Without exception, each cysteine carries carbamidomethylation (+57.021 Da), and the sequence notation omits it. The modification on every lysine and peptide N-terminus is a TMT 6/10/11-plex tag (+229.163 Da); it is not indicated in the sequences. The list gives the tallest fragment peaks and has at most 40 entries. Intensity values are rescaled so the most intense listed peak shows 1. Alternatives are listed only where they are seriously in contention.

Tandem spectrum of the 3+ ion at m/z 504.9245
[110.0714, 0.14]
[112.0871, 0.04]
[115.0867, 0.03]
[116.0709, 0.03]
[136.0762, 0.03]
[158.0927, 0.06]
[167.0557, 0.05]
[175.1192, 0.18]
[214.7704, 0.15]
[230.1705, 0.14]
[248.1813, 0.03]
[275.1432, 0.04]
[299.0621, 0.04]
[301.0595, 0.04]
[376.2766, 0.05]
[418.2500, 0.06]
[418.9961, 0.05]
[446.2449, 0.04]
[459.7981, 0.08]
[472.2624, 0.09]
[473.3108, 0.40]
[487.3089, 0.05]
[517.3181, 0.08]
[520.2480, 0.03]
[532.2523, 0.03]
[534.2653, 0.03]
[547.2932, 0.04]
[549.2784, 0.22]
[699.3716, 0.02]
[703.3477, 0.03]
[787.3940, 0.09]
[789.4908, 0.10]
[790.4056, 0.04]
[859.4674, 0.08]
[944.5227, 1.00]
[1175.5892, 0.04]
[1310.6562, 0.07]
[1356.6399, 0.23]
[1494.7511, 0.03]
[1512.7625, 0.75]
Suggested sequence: SETSSSRPGGYR
Est. probability: 0.85
Alternatives: another sequence or form [0.15]
PTMs: only the fixed ones
Chemical formula: C59[13C]4H102N19[15N]O23
Precursor mass error: -1.0 ppm
Matched intensity: 37%
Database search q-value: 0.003
Neutral mass: 1511.752 Da
Cleavage: one end was not made by the enzyme
Order taken from the database: S1-E2, S4-R7, P8-G10
Fragment assignments: 1512.7625 is p, 549.2784 is y5, 175.1192 is y1, 230.1705 is intact tag, 418.2500 is a2, 158.0927 is y1-NH3, 275.1432 is y5^2, 547.2932 is b3, 112.0871 is imm(R-NH3), 1175.5892 is b10, 446.2449 is b2, 136.0762 is imm(Y), 534.2653 is y10^2, 703.3477 is b5-H2O, 532.2523 is y5-NH3

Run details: Sample: Homo sapiens. Sample conditions: material: esophageal biopsy; multiplexed: Barrett's esophagus, paired adjacent normal and non-Barrett's control biopsies. Peptides were produced with trypsin as the protease. Spectra from Q Exactive HF-X. Processing: isotope clusters collapsed and converted to charge 1; other peaks left as measured.